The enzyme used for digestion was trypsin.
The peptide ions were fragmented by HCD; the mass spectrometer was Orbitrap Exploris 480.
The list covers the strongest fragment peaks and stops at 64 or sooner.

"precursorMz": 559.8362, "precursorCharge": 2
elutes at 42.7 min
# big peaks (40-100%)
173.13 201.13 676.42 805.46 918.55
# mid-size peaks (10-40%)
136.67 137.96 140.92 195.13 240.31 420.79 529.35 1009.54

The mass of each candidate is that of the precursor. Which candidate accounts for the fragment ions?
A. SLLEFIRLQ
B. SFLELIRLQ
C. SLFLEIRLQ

SLLEFIRLQ, labeled A.

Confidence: 99%
Assignments: 173.13 = a2; 201.13 = b2; 529.35 = y4; 676.42 = y5; 805.46 = y6; 918.55 = y7